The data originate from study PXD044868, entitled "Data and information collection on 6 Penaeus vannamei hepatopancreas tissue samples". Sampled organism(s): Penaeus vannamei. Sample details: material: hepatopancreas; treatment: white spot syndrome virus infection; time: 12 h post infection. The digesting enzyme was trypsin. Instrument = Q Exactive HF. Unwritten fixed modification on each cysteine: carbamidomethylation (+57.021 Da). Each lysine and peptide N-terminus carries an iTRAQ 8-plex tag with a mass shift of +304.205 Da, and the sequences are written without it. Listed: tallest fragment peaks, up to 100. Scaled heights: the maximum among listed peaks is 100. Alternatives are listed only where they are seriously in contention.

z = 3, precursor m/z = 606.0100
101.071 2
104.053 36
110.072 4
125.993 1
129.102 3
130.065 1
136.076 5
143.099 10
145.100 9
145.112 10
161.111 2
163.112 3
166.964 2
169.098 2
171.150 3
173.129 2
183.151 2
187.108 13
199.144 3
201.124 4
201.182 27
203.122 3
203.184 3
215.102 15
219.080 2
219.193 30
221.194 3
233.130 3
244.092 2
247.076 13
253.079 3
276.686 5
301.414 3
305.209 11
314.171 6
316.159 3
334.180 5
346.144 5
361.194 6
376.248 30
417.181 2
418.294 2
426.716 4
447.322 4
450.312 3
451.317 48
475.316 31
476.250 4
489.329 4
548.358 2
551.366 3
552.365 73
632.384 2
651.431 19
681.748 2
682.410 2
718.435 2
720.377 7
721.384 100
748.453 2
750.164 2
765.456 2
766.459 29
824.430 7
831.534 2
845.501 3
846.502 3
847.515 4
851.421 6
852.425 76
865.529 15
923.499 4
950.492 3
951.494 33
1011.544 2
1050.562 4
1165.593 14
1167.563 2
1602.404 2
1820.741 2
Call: AVMDMVVDVTK
Estimated confidence: 99%
PTMs: only the fixed ones
Explained intensity: 73%
Annotated peaks:
* 104.053 = imm. M
* 171.150 = internal VV-28
* 173.129 = internal VT-28
* 187.108 = internal VD-28
* 199.144 = internal VV
* 201.124 = internal VT
* 215.102 = internal VD
* 219.080 = internal MD-28
* 247.076 = internal MD
* 276.686 = y2^2
* 314.171 = internal VVD
* 346.144 = internal VMD
* 376.248 = b1
* 447.322 = a2
* 451.317 = y1
* 475.316 = b2
* 552.365 = y2
* 651.431 = y3
* 721.384 = b4
* 748.453 = y4-18
* 766.459 = y4
* 824.430 = a5
* 847.515 = y5-18
* 852.425 = b5
* 865.529 = y5
* 923.499 = a6
* 951.494 = b6
* 1050.562 = b7
* 1165.593 = b8